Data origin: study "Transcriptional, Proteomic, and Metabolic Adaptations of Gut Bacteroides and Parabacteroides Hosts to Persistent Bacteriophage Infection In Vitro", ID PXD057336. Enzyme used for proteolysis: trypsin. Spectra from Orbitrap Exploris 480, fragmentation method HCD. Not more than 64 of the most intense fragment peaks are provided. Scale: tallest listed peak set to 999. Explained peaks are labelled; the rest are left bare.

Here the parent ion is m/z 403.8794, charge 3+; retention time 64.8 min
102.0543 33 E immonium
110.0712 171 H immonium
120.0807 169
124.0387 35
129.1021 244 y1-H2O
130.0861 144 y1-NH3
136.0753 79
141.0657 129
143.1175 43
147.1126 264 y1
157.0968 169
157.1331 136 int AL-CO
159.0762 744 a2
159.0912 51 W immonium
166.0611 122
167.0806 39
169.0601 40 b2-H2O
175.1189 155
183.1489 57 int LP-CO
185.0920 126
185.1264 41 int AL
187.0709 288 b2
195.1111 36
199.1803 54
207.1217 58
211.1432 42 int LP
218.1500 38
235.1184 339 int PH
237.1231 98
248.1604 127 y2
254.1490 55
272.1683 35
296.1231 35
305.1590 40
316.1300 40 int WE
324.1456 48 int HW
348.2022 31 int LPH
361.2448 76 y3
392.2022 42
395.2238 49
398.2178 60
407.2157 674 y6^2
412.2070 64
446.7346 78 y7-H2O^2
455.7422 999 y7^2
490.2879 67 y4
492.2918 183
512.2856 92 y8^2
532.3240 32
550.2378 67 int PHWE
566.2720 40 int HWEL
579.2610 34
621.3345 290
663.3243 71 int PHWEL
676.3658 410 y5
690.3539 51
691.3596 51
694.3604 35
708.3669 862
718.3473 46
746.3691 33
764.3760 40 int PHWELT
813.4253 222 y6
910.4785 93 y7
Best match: DALPHWELTK
Certainty: 99%
Competing matches: nothing close
Elemental formula: C56H84N14O16
Theoretical neutral mass: 1208.6190 Da
Matched intensity: 63%
Bonds covered: 8 of 9
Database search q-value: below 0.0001
Neutral mass: 1208.616 Da
Order taken from the database: D1-A2